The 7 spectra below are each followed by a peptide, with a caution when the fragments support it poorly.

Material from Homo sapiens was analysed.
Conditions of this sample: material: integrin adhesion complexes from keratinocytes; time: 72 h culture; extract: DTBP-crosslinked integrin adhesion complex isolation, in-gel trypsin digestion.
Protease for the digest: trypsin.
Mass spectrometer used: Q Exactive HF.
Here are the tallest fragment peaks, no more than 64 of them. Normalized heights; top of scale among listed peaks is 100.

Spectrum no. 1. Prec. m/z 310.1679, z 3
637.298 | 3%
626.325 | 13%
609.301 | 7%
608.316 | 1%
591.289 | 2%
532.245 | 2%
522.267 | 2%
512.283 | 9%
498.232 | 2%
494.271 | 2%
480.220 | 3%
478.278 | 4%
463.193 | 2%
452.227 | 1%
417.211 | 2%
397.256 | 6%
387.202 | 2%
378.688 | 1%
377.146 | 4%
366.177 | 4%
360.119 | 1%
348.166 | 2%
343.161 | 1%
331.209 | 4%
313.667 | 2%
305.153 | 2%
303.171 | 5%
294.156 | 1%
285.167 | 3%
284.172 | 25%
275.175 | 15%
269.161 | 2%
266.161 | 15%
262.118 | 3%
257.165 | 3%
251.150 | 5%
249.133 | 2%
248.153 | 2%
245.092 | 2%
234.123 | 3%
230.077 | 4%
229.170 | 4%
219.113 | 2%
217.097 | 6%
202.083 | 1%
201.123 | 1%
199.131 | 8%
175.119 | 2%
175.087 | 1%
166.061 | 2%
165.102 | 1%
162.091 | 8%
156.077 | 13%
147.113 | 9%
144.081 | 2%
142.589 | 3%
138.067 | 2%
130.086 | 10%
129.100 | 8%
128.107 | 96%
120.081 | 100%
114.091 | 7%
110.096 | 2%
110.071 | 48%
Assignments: 147.113 y1 | 284.172 y2 | 142.589 y2++ | 397.256 y3 | 199.131 y3++ | 512.283 y4 | 626.325 y5 | 313.667 y5++ | 387.202 y6++ | 303.171 b2 | 417.211 b3 | 532.245 b4 | 130.086 y1-NH3 | 266.161 y2-H2O | 494.271 y4-H2O | 608.316 y5-H2O | 609.301 y5-NH3 | 305.153 y5-NH3++ | 378.688 y6-NH3++ | 128.107 a1 | 275.175 a2 | 202.083 int ND-CO | 230.077 int ND | 234.123 int FN-CO | 251.150 int IH | 262.118 int FN | 343.161 int NDI | 366.177 int DIH | 377.146 int FND | 480.220 int NDIH | 110.071 immonium H | 120.081 immonium F
ID: [Acetyl]-LFNDIHK
Confidence in the match: 85%
Next best: something else, 15%
Modifications: acetylation on the N-terminus | Precursor mass error: +0.5 ppm | Cleavages seen: 6 of 6 | Taxon: Homo sapiens | Order not shown by the fragments: none

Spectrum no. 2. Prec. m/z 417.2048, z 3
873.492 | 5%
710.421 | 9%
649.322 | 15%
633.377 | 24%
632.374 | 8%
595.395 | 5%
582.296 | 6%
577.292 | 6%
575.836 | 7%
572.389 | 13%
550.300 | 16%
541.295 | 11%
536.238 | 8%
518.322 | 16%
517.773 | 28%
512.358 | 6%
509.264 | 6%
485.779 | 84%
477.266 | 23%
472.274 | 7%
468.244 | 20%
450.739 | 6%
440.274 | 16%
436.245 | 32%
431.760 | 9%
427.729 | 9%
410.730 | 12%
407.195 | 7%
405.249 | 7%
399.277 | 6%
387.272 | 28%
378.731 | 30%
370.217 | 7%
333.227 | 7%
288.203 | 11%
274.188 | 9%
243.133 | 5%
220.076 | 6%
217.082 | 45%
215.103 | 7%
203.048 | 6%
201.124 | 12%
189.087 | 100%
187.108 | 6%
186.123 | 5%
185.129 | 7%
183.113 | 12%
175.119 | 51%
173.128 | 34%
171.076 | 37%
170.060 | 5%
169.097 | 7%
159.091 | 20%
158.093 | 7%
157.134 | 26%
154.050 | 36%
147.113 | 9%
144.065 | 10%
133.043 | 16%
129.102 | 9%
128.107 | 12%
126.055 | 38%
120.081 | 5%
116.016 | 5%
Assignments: 175.119 y1 | 274.188 y2 | 387.272 y3 | 572.389 y4 | 873.492 y6 | 158.093 y1-NH3 | 133.043 a1 | 220.076 a2 | 159.091 immonium W
ID: C[Carbamidomethyl]SEDWK[Carbamidomethyl]LVR
Confidence in the match: 40%
Next best: something else, 60%

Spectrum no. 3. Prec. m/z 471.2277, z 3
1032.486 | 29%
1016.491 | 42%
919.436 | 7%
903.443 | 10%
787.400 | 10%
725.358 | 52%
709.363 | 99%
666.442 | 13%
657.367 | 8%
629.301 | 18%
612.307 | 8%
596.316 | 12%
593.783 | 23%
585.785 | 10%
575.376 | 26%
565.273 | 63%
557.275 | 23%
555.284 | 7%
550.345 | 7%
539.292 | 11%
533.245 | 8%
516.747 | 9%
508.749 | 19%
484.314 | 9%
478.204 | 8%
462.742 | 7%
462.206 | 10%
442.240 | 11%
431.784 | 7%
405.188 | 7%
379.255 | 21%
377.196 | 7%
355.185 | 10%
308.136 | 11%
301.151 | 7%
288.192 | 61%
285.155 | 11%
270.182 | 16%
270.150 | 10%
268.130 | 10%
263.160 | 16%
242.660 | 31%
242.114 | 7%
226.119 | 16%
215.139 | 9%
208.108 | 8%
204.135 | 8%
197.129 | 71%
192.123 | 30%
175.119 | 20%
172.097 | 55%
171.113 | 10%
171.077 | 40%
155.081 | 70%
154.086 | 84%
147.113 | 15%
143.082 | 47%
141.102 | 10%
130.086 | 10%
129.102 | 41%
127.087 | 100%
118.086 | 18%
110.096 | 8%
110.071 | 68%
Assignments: 175.119 y1 | 442.240 y4 | 539.292 y5 | 270.150 y5++ | 596.316 y6 | 709.363 y7 | 355.185 y7++ | 903.443 y9 | 1016.491 y10 | 508.749 y10++ | 565.273 y11++ | 593.783 y12++ | 629.301 y13++ | 155.081 b2 | 226.119 b3 | 208.108 b3-H2O | 533.245 b12-H2O++ | 127.087 a2 | 143.082 int GP[Oxidation]-CO | 171.077 int GP[Oxidation] | 242.114 int AGP[Oxidation] | 268.130 int P[Oxidation]GP | 308.136 int P[Oxidation]GH | 405.188 int HP[Oxidation]GP | 478.204 int P[Oxidation]GHP[Oxidation]G | 110.071 immonium H
ID: GPAGP[Oxidation]P[Oxidation]GHP[Oxidation]GPP[Oxidation]GPR
Confidence in the match: 55%
Next best: GPAGPP[Oxidation]GH[Oxidation]P[Oxidation]GPP[Oxidation]GPR, 10%; something else, 35%

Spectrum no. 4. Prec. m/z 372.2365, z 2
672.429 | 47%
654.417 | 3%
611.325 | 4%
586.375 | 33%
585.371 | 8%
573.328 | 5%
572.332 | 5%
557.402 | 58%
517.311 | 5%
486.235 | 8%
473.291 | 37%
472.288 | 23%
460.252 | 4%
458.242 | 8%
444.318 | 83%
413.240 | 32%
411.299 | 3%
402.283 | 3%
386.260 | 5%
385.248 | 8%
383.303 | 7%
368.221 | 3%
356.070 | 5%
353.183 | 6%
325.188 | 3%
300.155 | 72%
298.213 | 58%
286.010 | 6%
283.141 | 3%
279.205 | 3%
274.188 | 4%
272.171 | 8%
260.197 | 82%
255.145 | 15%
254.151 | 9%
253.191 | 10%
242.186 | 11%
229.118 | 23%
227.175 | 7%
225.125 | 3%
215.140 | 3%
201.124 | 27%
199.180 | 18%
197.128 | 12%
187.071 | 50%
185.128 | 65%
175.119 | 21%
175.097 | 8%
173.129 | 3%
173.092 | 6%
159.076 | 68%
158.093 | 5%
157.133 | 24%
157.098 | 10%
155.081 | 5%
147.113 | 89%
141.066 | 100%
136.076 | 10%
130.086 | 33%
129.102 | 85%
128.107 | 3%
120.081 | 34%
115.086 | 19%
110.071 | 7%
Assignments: 147.113 y1 | 260.197 y2 | 444.318 y4 | 557.402 y5 | 279.205 y5++ | 672.429 y6 | 187.071 b2 | 300.155 b3 | 129.102 y1-H2O | 130.086 y1-NH3 | 242.186 y2-H2O | 654.417 y6-H2O | 353.183 b4-H2O | 159.076 a2 | 157.133 int IA-CO | 185.128 int IA | 199.180 int LI-CO | 201.124 int DI-CO | 227.175 int LI | 229.118 int DI | 298.213 int IAL | 411.299 int IALI | 413.240 int DIAL
ID: ADIALIK
Confidence in the match: 65%
Next best: something else, 35%

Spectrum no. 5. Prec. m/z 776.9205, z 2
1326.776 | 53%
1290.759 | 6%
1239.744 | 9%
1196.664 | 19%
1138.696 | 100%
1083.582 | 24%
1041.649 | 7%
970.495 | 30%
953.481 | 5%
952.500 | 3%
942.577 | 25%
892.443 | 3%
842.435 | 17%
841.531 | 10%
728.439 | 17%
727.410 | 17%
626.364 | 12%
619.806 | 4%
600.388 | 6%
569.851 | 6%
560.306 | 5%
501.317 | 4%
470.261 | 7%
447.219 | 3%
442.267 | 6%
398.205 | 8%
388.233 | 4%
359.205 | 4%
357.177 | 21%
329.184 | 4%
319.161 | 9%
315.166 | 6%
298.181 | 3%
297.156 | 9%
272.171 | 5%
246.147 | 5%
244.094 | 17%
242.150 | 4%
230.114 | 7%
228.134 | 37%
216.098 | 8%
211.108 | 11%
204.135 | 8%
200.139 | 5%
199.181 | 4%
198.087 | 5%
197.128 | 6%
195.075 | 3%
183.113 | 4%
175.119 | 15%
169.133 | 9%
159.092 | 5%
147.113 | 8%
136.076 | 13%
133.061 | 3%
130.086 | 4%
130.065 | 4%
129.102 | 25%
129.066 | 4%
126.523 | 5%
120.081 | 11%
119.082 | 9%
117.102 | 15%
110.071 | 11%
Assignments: 175.119 y1 | 272.171 y2 | 359.205 y3 | 626.364 y6 | 727.410 y7 | 842.435 y8 | 970.495 y9 | 1083.582 y10 | 1196.664 y11 | 228.134 b2 | 357.177 b3 | 470.261 b4 | 211.108 b2-NH3 | 200.139 a2 | 329.184 a3 | 442.267 a4
ID: INQ[Deamidated]LLQDTPVASPR
Confidence in the match: 98%
Modifications: deamidation on Q3 | Precursor mass error: +0.5 ppm | Cleavages seen: 10 of 13 | Taxon: Homo sapiens | Order not shown by the fragments: I1-N2, P9-A11

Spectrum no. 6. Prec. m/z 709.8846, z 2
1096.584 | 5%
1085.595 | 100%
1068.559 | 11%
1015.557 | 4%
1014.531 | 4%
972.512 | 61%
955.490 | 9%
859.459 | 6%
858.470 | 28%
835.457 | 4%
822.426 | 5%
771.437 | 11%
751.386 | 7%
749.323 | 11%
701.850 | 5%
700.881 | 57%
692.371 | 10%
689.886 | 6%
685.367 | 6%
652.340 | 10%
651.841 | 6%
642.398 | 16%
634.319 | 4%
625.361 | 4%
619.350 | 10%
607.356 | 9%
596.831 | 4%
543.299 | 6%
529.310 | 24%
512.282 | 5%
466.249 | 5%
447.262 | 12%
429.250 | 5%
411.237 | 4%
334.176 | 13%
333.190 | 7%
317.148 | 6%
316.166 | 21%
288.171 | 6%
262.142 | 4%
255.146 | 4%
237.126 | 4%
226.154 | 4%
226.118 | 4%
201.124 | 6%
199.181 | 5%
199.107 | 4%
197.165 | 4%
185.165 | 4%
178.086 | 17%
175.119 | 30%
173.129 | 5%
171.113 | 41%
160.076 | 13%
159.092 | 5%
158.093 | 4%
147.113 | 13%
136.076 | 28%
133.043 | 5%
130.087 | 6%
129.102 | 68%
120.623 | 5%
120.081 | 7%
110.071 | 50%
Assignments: 175.119 y1 | 529.310 y4 | 642.398 y5 | 771.437 y6 | 858.470 y7 | 972.512 y8 | 1085.595 y9 | 543.299 y9++ | 334.176 b2 | 447.262 b3 | 158.093 y1-NH3 | 512.282 y4-NH3 | 955.490 y8-NH3 | 316.166 b2-H2O | 317.148 b2-NH3 | 429.250 b3-H2O | 178.086 a1 | 700.881 precursor-H2O++ | 226.154 int PK | 136.076 immonium Y
ID: [Acetyl]-YKLNSELPKER
Confidence in the match: 70%
Next best: something else, 30%

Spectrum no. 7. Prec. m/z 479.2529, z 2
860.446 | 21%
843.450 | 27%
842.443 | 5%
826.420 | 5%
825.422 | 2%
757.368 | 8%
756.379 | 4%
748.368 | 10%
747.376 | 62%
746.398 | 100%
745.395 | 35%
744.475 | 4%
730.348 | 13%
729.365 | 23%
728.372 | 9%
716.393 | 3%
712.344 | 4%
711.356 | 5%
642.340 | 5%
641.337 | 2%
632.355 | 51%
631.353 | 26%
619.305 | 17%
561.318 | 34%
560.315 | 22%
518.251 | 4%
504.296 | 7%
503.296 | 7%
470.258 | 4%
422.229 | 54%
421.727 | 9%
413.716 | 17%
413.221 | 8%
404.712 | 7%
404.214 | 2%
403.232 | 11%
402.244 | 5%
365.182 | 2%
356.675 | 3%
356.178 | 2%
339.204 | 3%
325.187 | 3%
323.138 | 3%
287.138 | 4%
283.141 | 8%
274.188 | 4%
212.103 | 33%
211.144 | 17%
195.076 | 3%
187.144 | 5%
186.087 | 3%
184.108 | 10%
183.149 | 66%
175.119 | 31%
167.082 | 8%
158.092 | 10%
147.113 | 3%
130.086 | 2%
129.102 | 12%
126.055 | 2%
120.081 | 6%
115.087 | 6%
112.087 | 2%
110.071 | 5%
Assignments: 175.119 y1 | 403.232 y3 | 518.251 y4 | 619.305 y5 | 747.376 y6 | 860.446 y7 | 211.144 b2 | 339.204 b3 | 158.092 y1-NH3 | 287.138 y2-NH3 | 729.365 y6-H2O | 730.348 y6-NH3 | 365.182 y6-H2O++ | 842.443 y7-H2O | 421.727 y7-H2O++ | 183.149 a2 | 112.087 immonium R-NH3
ID: PIQTDVER
Confidence in the match: 99%
Modifications: none | Precursor mass error: -1.5 ppm | Cleavages seen: 6 of 7 | Taxon: Homo sapiens | Termini: one end was not made by the enzyme | Order not shown by the fragments: V6-E7